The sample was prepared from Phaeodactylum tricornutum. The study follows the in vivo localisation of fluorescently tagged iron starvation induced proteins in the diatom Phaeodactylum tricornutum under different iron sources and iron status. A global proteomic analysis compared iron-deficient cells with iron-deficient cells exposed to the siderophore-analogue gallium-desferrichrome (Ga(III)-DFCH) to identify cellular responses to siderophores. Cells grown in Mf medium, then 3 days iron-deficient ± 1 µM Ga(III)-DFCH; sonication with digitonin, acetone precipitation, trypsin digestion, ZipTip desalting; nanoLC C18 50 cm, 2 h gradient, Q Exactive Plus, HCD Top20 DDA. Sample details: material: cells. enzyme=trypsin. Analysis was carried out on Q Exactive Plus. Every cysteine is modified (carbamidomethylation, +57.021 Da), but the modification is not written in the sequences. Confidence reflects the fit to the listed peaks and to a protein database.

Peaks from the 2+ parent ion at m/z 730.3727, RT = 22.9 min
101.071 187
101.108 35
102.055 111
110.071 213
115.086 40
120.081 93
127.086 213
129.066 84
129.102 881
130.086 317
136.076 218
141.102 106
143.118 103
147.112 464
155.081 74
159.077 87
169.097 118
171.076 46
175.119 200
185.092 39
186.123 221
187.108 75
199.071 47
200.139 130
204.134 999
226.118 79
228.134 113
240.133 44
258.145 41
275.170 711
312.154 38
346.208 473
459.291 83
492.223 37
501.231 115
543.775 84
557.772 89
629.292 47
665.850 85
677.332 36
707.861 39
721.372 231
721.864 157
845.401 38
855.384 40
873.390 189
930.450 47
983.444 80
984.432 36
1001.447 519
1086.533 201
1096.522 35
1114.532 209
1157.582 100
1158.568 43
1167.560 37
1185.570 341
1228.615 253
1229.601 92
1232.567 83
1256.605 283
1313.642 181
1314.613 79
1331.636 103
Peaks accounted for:
- 147.112: y1
- 204.134: y2
- 275.170: y3
- 346.208: y4
- 459.291: y5
- 665.850: y12++
- 873.390: b7
- 1001.447: b8
- 501.231: b8++
- 1114.532: b9
- 557.772: b9++
- 1185.570: b10
- 1256.605: b11
- 129.102: y1-H2O
- 130.086: y1-NH3
- 186.123: y2-H2O
- 187.108: y2-NH3
- 258.145: y3-NH3
- 199.071: b2-H2O
- 312.154: b3-H2O
- 855.384: b7-H2O
- 983.444: b8-H2O
- 984.432: b8-NH3
- 492.223: b8-H2O++
- 1096.522: b9-H2O
- 1167.560: b10-H2O
- 102.055: a1
- 845.401: a7
- 1086.533: a9
- 1157.582: a10
- 1228.615: a11
- 721.372: parent-H2O++
- 721.864: parent-NH3++
- 129.066: internal AG
- 101.071: imm(Q)
- 101.108: imm(K)
Proposed sequence: ESLEREEQIAAGK, very high, 99%
Mods: none; Calculated mass: 1458.7314 Da; Mass error: -0.4 ppm; Bond coverage: 7 of 12; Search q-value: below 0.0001; Protein match: Trigger factor C-terminal domain-containing protein (PTTT1_LOCUS6190, A0A8J9RZG7); Taxon: Phaeodactylum tricornutum; Residues the ladder does not order: S2-E7